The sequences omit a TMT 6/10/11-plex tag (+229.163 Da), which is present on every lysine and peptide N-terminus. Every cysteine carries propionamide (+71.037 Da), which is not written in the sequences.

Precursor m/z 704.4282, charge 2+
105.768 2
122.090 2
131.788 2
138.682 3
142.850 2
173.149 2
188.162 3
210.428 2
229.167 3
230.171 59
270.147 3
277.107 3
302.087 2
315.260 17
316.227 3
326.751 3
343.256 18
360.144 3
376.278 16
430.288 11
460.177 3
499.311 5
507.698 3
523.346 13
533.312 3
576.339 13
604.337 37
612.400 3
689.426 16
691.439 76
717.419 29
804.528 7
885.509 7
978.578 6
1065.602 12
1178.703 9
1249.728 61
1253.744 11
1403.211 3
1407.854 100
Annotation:
y1	376.28
y2	523.35
y4	691.44
y5	804.53
y6	978.58
y7	1065.60
b1	343.26
b2	430.29
b3	604.34
b4	717.42
b6	885.51
a1	315.26
a3	576.34
a4	689.43
precursor	1407.85
cleaved tag	230.17
Sequences that fit:
#1 LSCLPAFK | very high, 99%
PTMs: only the fixed ones; Chemical formula: C60[13C]8H112N12[15N]2O15S; Calculated mass: 1406.8361 Da; Share of listed intensity explained: 76%; Bonds covered: 6 of 7; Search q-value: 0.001; Protein: Cytoplasmic dynein 1 heavy chain 1 (Dync1h1, Q9JHU4); Residues: 3936-3943; Measured neutral mass: 1406.842 Da; Order taken from the database: P5-A6

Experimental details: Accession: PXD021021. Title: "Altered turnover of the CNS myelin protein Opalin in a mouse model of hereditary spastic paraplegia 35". The sample was taken from Mus musculus. Sample conditions: material: brain myelin; mixed conditions: wild type and FA2H knockout at 6, 13 and 17 months. Proteins were cut into peptides with trypsin. Spectra were acquired on LTQ Orbitrap Velos. Where isotope peaks gave a fragment's charge, it was converted to its singly charged m/z.